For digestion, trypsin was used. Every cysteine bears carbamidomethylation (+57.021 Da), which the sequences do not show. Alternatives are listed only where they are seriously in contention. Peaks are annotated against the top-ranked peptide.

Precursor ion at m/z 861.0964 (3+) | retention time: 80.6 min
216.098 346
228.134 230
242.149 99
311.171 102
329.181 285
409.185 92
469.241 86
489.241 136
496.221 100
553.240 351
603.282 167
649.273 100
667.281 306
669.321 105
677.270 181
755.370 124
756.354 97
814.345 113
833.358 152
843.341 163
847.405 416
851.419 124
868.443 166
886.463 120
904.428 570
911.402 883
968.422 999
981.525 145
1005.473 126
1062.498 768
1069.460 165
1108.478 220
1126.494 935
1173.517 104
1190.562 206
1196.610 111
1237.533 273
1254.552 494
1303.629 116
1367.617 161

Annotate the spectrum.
[(409.185, "y3"), (496.221, "y4"), (553.240, "y5"), (667.281, "y6"), (814.345, "y7"), (911.402, "y8"), (968.422, "y9"), (1069.460, "y10"), (1126.494, "y11"), (1254.552, "y12"), (1367.617, "y13"), (228.134, "b2"), (329.181, "b3"), (886.463, "b9"), (489.241, "y5-CH4SO"), (603.282, "y6-CH4SO"), (649.273, "y6-H2O"), (847.405, "y8-CH4SO"), (904.428, "y9-CH4SO"), (1005.473, "y10-CH4SO"), (1062.498, "y11-CH4SO"), (1108.478, "y11-H2O"), (1237.533, "y12-NH3"), (1303.629, "y13-CH4SO"), (311.171, "b3-H2O"), (469.241, "b5-H2O"), (669.321, "b7-NH3"), (755.370, "b8-H2O"), (756.354, "b8-NH3"), (868.443, "b9-H2O"), (981.525, "b10-H2O"), (1196.610, "b12-H2O"), (216.098, "int(NT)"), (242.149, "int(QL)")]

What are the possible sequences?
{"LNTSAAQSLLSQLQGTGPFNGSSM(ox)R": "99%"}

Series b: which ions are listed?
b2, b3 and b9.

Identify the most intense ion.
The peak at m/z 968.422 is y9: the last 9 residues (GPFNGSSMR), charge 1+.

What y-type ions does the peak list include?
y3, y4, y5, y6, y7, y8, y9, y10, y11, y12 and y13.

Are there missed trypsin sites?
No, none.